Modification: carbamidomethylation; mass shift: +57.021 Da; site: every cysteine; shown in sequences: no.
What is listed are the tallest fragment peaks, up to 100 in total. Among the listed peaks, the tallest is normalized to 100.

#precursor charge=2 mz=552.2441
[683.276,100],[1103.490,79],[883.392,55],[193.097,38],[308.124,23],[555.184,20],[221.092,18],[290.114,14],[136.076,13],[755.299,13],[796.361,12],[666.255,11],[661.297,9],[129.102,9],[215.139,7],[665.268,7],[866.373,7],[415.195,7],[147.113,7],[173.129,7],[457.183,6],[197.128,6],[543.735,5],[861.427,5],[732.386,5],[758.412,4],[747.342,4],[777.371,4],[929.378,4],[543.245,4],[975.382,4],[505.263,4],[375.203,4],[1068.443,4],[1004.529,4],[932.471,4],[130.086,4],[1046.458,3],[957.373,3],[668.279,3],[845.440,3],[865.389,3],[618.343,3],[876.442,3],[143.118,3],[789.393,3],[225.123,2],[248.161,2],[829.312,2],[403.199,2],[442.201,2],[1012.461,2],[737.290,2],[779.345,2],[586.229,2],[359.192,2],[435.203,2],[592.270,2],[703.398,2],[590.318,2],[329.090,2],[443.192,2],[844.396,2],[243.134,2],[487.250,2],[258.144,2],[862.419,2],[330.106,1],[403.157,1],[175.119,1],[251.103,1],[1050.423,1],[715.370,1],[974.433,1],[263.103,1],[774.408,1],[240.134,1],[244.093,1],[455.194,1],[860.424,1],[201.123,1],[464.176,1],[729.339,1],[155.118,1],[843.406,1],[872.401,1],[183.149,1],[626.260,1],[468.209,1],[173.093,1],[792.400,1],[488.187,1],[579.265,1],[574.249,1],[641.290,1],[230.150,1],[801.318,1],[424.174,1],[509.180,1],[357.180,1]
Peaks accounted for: 147.113 y1 +K; 435.203 y3 +CQ; 586.229 y4 +E(na); 683.276 y5 +P; 796.361 y6 +I; 883.392 y7 +S; 442.201 y7^2; 1046.458 y8 +Y; 221.092 b2 +GY; 308.124 b3 +S; 829.312 b7; 957.373 b8 +Q; 129.102 y1-H2O; 130.086 y1-NH3; 258.144 y2-NH3; 665.268 y5-H2O; 666.255 y5-NH3; 779.345 y6-NH3; 865.389 y7-H2O; 866.373 y7-NH3; 290.114 b3-H2O; 403.199 b4-H2O; 193.097 a2; 801.318 a7; 929.378 a8; 543.245 precursor-H2O^2; 543.735 precursor-NH3^2; 173.129 internal SI-CO; 201.123 internal SI; 251.103 internal YS; 136.076 imm(Y)
Candidate sequences: {"GYSIPECQK and a sodium ion in place of a proton (+21.982 Da), position not fixed by the fragments": "90%"}
Observed mass: 1102.474 Da

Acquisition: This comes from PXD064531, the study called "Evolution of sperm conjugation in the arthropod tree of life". Sample details: organism: Cuerna striata; material: spermatostyles (pooled from several males); extract: SDS-PAGE gel slice, in-gel tryptic digest; fraction: gel slice 3. Protease: trypsin. Spectra were acquired on Orbitrap Fusion Lumos.